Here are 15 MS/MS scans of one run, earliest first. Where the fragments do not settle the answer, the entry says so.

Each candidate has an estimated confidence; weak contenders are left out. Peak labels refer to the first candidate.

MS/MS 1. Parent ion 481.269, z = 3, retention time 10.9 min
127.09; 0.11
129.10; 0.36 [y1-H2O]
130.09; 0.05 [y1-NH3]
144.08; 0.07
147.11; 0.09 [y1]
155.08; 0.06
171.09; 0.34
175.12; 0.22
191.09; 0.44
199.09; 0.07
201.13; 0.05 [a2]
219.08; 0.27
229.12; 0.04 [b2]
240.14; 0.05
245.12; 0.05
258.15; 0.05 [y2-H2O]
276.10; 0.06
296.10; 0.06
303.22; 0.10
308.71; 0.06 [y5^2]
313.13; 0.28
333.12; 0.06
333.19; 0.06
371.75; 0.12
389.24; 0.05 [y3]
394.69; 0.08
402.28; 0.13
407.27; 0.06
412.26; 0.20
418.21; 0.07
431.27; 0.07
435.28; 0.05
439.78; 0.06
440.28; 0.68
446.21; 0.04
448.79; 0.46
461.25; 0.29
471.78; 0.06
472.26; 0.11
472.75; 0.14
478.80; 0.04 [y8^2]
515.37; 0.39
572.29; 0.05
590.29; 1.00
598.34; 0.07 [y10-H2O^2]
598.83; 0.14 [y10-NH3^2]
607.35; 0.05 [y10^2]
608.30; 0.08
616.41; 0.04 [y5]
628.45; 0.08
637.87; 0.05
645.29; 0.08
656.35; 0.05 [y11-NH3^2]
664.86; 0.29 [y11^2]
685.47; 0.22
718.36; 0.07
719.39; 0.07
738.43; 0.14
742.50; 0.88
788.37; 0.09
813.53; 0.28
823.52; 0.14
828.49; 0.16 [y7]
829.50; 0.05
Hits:
1) LDQEKPDVKIEK | 90%
Elemental formula: C63H108N16O22
From protein: GTP1/OBG family:ATP/GTP-binding site motif A (P-loop):TGS domain:Small GTP-binding protein domain (MMP1443, Q6LXA9)
Protein positions: 174-185
Protein's organism: Methanococcus maripaludis
Order not fixed by the main ion series: Q3-E4, P6-D7, V8-K9, I10-E11
Likely also present: M(ox)AGGILVKR, charge 2, m/z 480.79; its peaks: 175.12 y1 | 219.08 b2 | 276.10 b3 | 303.22 y2 | 333.12 b4 | 402.28 y3 | 446.21 b5 | 515.37 y4 | 685.47 y6 | 742.50 y7 | 813.53 y8

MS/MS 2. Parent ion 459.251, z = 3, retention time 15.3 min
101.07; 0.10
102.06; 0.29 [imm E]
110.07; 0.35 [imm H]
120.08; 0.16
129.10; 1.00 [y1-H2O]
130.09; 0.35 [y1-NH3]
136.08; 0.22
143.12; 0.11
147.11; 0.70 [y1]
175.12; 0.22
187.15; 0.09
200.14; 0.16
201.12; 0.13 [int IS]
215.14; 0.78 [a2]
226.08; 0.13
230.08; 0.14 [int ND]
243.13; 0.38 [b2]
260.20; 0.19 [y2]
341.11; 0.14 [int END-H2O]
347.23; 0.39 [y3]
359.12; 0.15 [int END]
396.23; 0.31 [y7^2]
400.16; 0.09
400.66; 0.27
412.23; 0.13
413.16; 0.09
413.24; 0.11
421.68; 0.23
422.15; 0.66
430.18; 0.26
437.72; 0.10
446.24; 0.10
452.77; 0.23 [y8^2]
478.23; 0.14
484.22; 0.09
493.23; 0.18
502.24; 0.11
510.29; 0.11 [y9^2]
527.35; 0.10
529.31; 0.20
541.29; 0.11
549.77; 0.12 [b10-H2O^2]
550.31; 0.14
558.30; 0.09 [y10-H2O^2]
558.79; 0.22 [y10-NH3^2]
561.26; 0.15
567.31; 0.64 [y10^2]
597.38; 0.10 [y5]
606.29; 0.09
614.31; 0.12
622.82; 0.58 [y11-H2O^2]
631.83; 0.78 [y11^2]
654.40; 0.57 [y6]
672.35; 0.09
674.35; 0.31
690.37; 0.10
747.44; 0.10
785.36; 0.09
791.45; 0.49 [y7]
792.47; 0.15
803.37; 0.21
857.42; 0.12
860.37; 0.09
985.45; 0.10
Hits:
1) IENDLHGHISLK | 99%
Elemental formula: C60H98N18O19
From protein: Conserved hypothetical Archael protein (MMP1161, Q6LY32)
Protein positions: 93-104
Protein's organism: Methanococcus maripaludis
Order not fixed by the main ion series: H8-I9

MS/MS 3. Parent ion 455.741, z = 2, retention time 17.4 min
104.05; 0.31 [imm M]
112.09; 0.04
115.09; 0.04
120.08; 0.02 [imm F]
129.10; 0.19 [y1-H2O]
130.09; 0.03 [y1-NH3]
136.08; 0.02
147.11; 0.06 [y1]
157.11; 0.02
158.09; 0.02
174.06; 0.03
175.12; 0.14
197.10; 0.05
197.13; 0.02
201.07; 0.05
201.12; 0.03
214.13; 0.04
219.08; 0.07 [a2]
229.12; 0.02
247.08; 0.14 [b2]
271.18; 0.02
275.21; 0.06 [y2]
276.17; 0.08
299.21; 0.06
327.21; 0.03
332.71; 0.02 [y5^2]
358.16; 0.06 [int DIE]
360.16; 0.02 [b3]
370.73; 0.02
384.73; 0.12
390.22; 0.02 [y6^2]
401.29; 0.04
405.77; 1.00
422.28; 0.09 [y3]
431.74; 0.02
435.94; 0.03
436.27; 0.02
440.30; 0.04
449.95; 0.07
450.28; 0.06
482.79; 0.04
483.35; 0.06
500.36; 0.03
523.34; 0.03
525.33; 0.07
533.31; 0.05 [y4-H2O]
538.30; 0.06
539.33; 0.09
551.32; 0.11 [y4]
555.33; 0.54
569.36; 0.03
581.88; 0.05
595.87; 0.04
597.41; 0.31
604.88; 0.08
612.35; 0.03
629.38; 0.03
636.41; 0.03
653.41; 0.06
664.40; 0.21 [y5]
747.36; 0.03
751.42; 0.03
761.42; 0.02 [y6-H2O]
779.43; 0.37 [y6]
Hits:
1) MDIEFKK | 99%
Elemental formula: C41H67N9O12S
From protein: Uncharacterized protein (MMP0113, Q6M105)
Protein positions: 1-7
Protein's organism: Methanococcus maripaludis
Order not fixed by the main ion series: none
Likely also present: RAVLDGRPVIIR, charge 3, m/z 455.62; its peaks: 175.12 y1 | 327.21 b3 | 401.29 y3 | 440.30 b4 | 500.36 y4 | 555.33 b5 | 597.41 y5 | 612.35 b6

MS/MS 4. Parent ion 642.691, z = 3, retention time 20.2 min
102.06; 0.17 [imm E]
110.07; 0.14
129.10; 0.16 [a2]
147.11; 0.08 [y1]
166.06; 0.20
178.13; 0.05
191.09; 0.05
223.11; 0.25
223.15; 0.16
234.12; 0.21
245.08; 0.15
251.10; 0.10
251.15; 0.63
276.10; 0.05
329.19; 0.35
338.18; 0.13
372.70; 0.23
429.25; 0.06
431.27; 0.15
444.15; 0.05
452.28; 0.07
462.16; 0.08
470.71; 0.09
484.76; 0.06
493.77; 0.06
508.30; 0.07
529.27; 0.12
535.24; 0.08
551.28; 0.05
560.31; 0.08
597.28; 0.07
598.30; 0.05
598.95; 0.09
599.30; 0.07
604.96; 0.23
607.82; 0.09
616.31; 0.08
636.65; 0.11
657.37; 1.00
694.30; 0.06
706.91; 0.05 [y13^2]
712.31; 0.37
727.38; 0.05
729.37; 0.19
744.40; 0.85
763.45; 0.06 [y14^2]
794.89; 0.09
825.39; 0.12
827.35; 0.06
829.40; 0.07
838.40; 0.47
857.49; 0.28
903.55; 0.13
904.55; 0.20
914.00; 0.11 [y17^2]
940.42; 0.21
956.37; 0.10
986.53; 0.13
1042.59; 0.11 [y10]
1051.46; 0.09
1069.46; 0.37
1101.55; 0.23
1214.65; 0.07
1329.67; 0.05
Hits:
1) VGDELEIKPGIKVTEGNK | 90%
Elemental formula: C84H144N22O29
From protein: Translation initiation factor 2 subunit gamma (eif2g, Q6LXY6)
Protein positions: 246-263
Protein's organism: Methanococcus maripaludis
Order not fixed by the main ion series: G2-E4, E6-K8, P9-N17
Likely also present: LHSMGADIDELSPEQRK, charge 3, m/z 642.65; its peaks: 251.15 b2 | 338.18 b3 | 431.27 y3 | 560.31 y4 | 597.28 b6 | 657.37 y5 | 712.31 b7 | 744.40 y6 | 825.39 b8 | 857.49 y7 | 940.42 b9 | 986.53 y8 | 1069.46 b10 | 1101.55 y9 | 1329.67 y11

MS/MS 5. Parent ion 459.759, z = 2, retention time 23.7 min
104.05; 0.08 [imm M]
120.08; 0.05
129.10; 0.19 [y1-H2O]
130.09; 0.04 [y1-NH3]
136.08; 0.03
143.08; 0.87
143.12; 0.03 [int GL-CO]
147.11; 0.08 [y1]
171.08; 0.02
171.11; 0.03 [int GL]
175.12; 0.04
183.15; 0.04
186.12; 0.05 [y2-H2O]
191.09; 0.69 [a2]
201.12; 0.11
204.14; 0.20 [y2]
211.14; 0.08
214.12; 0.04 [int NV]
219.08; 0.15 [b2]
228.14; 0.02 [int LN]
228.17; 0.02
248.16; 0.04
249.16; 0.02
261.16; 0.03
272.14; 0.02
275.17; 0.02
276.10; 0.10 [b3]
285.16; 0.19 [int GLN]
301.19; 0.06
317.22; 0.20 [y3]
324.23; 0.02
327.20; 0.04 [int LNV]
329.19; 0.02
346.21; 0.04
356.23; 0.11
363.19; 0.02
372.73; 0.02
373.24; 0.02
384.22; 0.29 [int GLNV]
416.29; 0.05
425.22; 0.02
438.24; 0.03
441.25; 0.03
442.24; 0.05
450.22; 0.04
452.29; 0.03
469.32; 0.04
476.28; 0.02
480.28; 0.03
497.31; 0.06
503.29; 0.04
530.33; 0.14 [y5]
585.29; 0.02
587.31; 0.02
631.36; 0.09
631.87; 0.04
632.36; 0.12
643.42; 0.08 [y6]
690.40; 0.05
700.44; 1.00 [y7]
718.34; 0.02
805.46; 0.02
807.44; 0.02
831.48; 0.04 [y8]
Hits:
1) SMGLNVIGK | 99%
Elemental formula: C39H71N11O12S
From protein: Indolepyruvate oxidoreductase subunit IorA (iorA2, Q6LZB6)
Protein positions: 290-298
Protein's organism: Methanococcus maripaludis
Order not fixed by the main ion series: N5-V6

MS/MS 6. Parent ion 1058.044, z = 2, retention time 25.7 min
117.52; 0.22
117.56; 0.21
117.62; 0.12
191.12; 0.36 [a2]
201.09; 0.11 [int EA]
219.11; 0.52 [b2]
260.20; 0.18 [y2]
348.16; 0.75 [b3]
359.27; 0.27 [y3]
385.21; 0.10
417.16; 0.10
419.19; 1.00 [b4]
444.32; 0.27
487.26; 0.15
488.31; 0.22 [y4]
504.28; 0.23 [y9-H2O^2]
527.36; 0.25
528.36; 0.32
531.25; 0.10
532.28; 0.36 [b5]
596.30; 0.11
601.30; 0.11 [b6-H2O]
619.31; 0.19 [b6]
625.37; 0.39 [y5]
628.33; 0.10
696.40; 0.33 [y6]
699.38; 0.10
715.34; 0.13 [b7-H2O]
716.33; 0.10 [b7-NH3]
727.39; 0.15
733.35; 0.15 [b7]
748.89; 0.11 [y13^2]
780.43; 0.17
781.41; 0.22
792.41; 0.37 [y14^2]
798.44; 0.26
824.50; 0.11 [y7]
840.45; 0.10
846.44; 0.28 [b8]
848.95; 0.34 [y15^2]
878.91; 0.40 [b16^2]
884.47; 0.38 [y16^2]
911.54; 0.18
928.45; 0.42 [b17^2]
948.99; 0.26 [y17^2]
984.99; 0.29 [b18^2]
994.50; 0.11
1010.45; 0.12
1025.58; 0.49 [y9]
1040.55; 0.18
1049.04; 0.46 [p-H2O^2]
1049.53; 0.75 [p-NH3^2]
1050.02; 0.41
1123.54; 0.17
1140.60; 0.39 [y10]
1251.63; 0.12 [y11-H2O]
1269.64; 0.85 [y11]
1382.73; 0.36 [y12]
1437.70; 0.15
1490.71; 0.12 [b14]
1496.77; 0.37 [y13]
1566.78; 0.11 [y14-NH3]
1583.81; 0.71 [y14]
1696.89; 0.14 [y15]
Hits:
1) AFEALSNIEDSNKAHEVLK | 99%
Elemental formula: C92H147N25O32
From protein: Bifunctional short chain isoprenyl diphosphate synthase (idsA, Q6M172)
Protein positions: 112-130
Protein's organism: Methanococcus maripaludis
Order not fixed by the main ion series: A1-F2, S11-N12

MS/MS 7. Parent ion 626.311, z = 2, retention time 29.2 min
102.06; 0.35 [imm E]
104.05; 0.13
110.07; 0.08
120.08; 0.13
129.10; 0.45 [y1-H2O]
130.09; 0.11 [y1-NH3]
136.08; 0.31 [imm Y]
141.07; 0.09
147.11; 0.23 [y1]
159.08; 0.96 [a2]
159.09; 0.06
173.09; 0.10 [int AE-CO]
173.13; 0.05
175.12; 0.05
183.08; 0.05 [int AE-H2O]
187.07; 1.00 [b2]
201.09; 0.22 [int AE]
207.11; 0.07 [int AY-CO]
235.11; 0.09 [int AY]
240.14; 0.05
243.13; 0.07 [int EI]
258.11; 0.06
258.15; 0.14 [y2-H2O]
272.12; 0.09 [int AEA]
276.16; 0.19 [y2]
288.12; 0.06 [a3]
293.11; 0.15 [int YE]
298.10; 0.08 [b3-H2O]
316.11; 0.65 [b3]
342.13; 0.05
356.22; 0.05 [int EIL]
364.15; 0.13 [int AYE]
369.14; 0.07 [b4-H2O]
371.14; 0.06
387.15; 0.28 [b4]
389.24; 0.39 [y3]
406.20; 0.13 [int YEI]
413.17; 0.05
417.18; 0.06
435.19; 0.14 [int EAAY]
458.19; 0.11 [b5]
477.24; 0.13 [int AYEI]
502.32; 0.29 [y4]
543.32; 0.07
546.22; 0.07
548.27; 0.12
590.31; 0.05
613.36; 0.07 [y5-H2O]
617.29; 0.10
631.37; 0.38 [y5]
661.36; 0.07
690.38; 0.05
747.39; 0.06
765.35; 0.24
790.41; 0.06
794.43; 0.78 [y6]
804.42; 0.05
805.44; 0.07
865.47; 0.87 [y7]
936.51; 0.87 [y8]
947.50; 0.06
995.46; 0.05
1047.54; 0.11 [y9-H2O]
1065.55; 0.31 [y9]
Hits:
1) DAEAAYEILEK | 99%
Elemental formula: C55H86N12O21
From protein: 3-dehydroquinate synthase (aroB', Q6M1B0)
Protein positions: 142-152
Protein's organism: Methanococcus maripaludis
Order not fixed by the main ion series: D1-A2

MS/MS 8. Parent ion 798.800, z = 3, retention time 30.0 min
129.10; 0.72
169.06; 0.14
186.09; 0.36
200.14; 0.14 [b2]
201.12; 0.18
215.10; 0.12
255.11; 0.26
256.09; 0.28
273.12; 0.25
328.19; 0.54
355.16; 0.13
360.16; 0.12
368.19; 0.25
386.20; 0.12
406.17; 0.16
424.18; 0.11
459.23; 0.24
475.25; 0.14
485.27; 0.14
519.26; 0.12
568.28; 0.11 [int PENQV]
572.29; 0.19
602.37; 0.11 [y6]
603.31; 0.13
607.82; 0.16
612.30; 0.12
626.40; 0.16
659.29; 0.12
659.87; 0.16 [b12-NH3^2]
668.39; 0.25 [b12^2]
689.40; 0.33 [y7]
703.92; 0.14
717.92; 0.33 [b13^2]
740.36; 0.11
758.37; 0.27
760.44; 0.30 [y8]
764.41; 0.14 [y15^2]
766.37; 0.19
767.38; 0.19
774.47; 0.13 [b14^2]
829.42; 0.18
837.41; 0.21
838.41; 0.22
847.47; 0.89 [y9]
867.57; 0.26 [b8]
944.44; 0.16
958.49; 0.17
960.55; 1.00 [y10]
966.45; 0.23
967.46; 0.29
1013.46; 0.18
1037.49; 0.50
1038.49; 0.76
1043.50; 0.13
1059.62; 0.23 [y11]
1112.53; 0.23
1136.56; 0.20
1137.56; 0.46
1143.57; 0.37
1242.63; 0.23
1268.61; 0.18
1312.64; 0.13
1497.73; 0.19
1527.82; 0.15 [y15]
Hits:
1) KAAELLKIPENQVLSASTGVIGR | 90%
Elemental formula: C105H184N30O33
From protein: Glutamate N-acetyltransferase (argJ, P62065)
Protein positions: 95-117
Protein's organism: Methanococcus maripaludis
Order not fixed by the main ion series: K1-A2, A3-I8, P9-Q12, T18-R23
Likely also present: VDLMVAEAYQGDVGK, charge 2, m/z 797.89; its peaks: 215.10 b2 | 328.19 b3 | 459.23 b4 | 475.25 y5 | 603.31 y6 | 766.37 y7 | 829.42 b8 | 837.41 y8 | 1037.49 y10 | 1136.56 y11

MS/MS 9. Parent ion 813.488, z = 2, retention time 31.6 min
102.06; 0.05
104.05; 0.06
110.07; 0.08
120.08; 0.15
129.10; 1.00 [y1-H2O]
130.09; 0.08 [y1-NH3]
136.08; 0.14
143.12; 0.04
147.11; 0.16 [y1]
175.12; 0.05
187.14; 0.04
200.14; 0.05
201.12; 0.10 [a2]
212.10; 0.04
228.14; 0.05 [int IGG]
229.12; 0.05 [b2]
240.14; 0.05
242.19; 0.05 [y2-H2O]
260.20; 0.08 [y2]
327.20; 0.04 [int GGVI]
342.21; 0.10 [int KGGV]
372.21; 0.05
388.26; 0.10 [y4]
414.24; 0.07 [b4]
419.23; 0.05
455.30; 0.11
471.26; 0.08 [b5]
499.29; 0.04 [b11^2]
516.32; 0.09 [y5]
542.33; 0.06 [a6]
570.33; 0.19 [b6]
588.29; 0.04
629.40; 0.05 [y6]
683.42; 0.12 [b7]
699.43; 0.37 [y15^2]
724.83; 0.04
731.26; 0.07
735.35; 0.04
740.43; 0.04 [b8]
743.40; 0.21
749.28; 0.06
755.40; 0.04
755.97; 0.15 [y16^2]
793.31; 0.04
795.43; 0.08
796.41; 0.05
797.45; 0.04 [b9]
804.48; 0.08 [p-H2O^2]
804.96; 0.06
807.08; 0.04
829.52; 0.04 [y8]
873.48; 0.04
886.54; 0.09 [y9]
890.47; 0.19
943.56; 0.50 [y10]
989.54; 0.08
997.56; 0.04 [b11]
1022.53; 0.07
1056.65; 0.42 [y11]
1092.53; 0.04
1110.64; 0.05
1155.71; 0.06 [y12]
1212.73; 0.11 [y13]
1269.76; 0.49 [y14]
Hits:
1) DLKGGVIGGSIIQGALK | 99%
Elemental formula: C72H128N20O22
From protein: Translation initiation factor 2 subunit gamma (eif2g, Q6LXY6)
Protein positions: 229-245
Protein's organism: Methanococcus maripaludis
Order not fixed by the main ion series: S10-I11, G14-A15

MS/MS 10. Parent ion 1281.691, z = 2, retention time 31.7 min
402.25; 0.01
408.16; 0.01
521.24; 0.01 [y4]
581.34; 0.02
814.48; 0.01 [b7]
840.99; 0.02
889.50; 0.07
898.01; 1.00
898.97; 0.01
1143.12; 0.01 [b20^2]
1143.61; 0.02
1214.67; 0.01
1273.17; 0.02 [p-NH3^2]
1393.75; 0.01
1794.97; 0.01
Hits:
1) IRISKTDLEGKNPLEYALQDMK | 60%

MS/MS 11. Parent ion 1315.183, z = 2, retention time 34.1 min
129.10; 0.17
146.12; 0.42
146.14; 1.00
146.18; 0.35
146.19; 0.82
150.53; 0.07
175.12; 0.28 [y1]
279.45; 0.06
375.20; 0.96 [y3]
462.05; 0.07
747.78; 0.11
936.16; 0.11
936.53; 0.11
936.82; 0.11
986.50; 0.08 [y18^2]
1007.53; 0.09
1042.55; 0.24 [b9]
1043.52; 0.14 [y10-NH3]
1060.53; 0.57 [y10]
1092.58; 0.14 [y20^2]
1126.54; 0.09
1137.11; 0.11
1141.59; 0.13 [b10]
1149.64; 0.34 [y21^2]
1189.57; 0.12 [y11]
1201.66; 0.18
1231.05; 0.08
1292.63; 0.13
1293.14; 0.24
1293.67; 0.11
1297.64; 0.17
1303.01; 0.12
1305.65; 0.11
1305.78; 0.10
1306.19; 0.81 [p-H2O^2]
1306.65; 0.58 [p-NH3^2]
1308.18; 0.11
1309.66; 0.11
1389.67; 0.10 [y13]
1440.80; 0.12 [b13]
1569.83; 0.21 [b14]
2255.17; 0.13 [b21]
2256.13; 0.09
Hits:
1) MAENLVIRDVVTVEPSSSVLDAER | 90%
Elemental formula: C111H189N31O40S
From protein: Inosine-5'-monophosphate dehydrogenase (guaB, Q6M0Y5)
Protein positions: 95-118
Protein's organism: Methanococcus maripaludis
Order not fixed by the main ion series: M1-E3, L5-V6, I7-D9, T12-V13, P15-D21, A22-E23

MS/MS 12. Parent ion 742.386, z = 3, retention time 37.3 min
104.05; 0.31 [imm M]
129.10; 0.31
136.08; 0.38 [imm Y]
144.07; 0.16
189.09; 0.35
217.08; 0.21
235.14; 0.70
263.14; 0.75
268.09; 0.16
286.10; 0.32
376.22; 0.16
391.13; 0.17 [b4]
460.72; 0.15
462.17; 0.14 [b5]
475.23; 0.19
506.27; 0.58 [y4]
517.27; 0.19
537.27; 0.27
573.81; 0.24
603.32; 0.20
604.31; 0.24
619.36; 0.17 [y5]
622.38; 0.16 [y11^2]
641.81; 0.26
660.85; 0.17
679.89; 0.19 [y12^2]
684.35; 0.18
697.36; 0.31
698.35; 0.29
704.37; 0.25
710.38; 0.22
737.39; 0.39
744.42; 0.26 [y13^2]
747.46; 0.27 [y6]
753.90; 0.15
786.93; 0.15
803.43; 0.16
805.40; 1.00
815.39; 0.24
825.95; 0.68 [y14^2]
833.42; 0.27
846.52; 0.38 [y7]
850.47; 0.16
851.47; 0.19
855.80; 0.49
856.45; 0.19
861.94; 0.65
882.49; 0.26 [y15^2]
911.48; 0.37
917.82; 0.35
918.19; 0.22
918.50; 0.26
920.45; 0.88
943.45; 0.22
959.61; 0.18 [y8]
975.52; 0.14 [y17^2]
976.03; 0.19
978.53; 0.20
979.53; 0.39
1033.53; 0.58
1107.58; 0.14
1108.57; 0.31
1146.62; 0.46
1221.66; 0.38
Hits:
1) SGMDALYEDGNLIVKIPAYR | 99%
Elemental formula: C99H157N25O31S
From protein: Phenylalanine--tRNA ligase beta subunit (pheT, Q6LXU2)
Protein positions: 308-327
Protein's organism: Methanococcus maripaludis
Order not fixed by the main ion series: S1-M3, G10-L12, P17-R20
Likely also present: DTSVTIRHGEEGIVDLVILSETKEGNR, charge 4, m/z 742.65; its peaks: 217.08 b2 | 475.23 y4 | 603.32 y5 | 704.37 y6 | 833.42 y7 | 920.45 y8 | 1033.53 y9 | 1146.62 y10

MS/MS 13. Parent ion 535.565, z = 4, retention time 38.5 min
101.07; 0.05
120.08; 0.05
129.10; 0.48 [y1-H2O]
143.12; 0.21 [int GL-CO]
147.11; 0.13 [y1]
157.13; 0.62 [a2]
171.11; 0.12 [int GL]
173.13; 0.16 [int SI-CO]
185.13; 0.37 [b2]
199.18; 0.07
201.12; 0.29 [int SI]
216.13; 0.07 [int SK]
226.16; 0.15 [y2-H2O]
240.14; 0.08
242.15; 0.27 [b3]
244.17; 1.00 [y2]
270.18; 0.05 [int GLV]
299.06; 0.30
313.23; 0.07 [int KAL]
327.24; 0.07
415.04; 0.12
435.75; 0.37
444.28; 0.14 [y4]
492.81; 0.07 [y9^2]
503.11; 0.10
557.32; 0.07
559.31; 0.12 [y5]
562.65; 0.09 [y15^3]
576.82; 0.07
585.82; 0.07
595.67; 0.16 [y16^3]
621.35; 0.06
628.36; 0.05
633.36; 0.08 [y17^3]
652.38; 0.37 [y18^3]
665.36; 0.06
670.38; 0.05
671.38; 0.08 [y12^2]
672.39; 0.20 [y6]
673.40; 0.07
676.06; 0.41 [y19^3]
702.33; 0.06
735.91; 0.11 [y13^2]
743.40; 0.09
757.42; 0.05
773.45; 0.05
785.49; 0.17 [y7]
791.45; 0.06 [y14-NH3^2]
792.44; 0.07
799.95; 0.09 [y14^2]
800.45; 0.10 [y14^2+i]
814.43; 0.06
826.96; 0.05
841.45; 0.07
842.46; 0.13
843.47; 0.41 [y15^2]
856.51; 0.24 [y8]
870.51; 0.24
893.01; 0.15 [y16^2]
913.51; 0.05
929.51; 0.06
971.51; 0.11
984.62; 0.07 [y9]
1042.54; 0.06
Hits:
1) LAGLVSKEEVEKALLDSIPK | 50%
2) LAGIVSKEEVEKALLDSIPK | 50%

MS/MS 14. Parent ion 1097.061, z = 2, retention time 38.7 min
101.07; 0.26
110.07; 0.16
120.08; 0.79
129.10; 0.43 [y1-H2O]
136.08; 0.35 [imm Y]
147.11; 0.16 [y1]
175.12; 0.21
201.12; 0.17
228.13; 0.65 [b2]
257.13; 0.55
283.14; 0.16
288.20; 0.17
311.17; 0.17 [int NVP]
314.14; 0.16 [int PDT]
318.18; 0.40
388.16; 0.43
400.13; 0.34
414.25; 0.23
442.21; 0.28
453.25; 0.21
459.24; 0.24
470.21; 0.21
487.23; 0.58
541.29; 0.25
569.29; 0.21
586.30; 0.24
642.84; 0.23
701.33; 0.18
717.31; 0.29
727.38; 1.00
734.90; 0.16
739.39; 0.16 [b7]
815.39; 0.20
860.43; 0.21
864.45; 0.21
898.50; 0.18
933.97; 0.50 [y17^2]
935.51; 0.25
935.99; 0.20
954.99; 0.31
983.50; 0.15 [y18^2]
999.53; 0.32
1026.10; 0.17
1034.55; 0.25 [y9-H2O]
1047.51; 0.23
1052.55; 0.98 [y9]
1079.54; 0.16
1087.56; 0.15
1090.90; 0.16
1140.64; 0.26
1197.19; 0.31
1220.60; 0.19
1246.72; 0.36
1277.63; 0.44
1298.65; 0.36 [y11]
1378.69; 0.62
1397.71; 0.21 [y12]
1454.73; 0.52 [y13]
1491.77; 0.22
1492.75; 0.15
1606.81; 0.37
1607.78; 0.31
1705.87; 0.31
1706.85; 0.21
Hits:
1) INVPDTVGVM(ox)VPNSMSYLIK | 90%
Elemental formula: C97H161N23O30S2
From protein: 2-isopropylmalate synthase (leuA, Q6LYC8)
Protein positions: 181-200
Protein's organism: Methanococcus maripaludis
Order not fixed by the main ion series: I1-N2, P4-V7, M10-V11, P12-I19

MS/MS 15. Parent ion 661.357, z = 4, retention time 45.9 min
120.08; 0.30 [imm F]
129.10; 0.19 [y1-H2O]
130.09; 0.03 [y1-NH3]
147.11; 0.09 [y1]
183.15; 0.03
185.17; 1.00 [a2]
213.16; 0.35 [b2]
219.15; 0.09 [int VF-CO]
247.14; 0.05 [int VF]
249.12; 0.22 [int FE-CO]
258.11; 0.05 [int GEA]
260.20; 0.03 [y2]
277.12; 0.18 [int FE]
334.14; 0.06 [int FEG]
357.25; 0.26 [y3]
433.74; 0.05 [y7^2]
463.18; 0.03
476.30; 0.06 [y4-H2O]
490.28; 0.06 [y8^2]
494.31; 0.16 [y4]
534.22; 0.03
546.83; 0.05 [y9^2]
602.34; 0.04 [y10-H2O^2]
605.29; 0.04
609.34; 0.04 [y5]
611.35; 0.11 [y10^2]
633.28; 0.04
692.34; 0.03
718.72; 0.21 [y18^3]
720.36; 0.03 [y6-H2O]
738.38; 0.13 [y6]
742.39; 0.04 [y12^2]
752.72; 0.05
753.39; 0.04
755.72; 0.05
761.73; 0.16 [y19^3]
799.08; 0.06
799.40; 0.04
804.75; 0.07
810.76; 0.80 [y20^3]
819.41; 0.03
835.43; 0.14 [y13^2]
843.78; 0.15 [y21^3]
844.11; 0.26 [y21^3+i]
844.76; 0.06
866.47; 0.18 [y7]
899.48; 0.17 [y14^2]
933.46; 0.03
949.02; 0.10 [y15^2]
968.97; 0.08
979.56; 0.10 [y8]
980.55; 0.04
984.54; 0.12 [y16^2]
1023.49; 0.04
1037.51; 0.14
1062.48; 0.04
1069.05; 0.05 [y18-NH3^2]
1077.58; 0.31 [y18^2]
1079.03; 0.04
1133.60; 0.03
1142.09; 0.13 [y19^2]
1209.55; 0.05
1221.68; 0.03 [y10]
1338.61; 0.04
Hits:
1) IVFEGEAVKWFDELLKEDHPLK | 99%
Elemental formula: C125H188N28O35
From protein: Conserved hypothetical Archael protein (MMP1161, Q6LY32)
Protein positions: 40-61
Protein's organism: Methanococcus maripaludis
Order not fixed by the main ion series: G5-E6, F11-D12

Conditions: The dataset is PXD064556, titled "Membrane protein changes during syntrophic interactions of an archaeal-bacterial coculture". Species listed for the study: Nitratidesulfovibrio vulgaris str. Hildenborough and Methanococcus maripaludis S2. Sample details: treatment: monoculture; material: whole cells; medium: CCMA medium, anaerobic, 37 °C; time: stationary phase. Peptides were generated by digestion with trypsin. The peptide ions were fragmented by HCD; the mass spectrometer was Orbitrap Exploris 480.